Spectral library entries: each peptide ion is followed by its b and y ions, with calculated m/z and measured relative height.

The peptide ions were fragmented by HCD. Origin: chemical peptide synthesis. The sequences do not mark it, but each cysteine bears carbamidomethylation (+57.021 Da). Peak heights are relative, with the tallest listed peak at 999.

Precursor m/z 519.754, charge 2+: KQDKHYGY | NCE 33
182.081 605 y1
239.103 999 y2
257.161 182 b2
372.188 484 b3
400.706 878 b6^2
402.166 393 y3
429.217 696 b7^2
500.283 363 b4
539.225 666 y4
637.342 333 b5
667.320 424 y5
782.347 938 y6
800.405 363 b6
910.405 666 y7

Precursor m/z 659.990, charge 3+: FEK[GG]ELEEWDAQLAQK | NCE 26
147.113 160 y1
275.171 130 y2
277.118 110 b2
294.179 20 y5^2
329.698 40 y6^2
346.208 250 y3
381.195 30 b5^2
387.211 30 y7^2
445.716 80 b6^2
459.293 240 y4
480.251 190 y8^2
510.238 100 b7^2
519.256 70 b3
544.772 20 y9^2
587.351 250 y5
603.277 90 b8^2
648.299 140 b4
658.388 559 y6
696.309 80 b10^2
760.339 80 b11^2
761.383 240 b5
773.415 999 y7
816.881 50 b12^2
851.426 60 y13^2
890.425 330 b6
916.429 30 b14^2
959.495 400 y8
1019.468 639 b7
1088.537 130 y9
1205.547 40 b8
1320.574 20 b9

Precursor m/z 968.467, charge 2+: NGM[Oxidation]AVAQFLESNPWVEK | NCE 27
147.113 150 y1
276.155 270 y2
319.107 569 b3
390.144 709 b4
489.213 430 b5
658.356 559 y5
772.399 240 y6
859.431 340 y7
988.473 310 y8
1101.557 490 y9
1248.626 490 y10
1376.684 400 y11
1447.722 999 y12
1546.790 220 y13

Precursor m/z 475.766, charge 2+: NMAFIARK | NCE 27
147.113 56 y1
246.091 471 b2
303.214 22 y2
317.128 292 b3
317.705 22 y5^2
353.224 101 y6^2
374.251 135 y3
402.713 11 b7^2
418.744 168 y7^2
464.196 56 b4
487.335 236 y4
634.404 629 y5
705.441 999 y6
804.419 34 b7
836.481 34 y7

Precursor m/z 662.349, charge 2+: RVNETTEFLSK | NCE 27
147.113 250 y1
234.145 999 y2
494.297 250 y4
830.400 999 b7
977.469 999 b8
1090.553 999 b9
1177.585 500 b10

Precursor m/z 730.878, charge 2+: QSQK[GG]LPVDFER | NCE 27
175.119 30 y1
216.098 10 b2
304.162 20 y2
344.156 30 b3
451.230 90 y3
559.304 30 y8^2
566.257 80 y4
586.294 20 b4
623.333 40 y9^2
665.325 110 y5
666.849 30 y10^2
699.378 60 b5
762.378 999 y6
875.462 260 y7
1117.600 80 y8
1245.659 20 y9

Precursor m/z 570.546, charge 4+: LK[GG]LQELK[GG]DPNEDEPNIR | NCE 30
175.119 90 y1
250.153 240 y4^2
288.203 40 y2
356.229 140 b2
363.711 20 b5^2
402.246 100 y3
469.313 60 b3
499.299 999 y4
541.322 20 b7^2
542.257 90 y9^2
597.372 80 b4
598.835 40 b8^2
628.341 220 y5
647.362 20 b9^2
704.383 50 b10^2
720.839 80 y11^2
726.414 200 b5
743.368 440 y6
826.418 20 b12^2
839.499 80 b6
872.411 90 y7
1081.636 20 b7
1083.506 90 y9
1196.663 20 b8
1198.533 20 y10

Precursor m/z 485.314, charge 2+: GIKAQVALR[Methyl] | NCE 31
171.113 50 b2
189.135 100 y1
299.208 30 b3
302.219 30 y2
370.245 140 b4
373.256 130 y3
391.250 10 b8^2
400.261 769 y7^2
456.803 30 y8^2
472.324 220 y4
498.303 30 b5
597.372 20 b6
600.383 410 y5
671.420 999 y6
799.515 250 y7

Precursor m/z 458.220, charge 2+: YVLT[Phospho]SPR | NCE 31
175.119 400 y1
263.139 999 b2
272.172 280 y2
327.155 60 y5^2
359.204 450 y3
376.223 100 b3
540.218 70 y4
653.302 140 y5
752.370 180 y6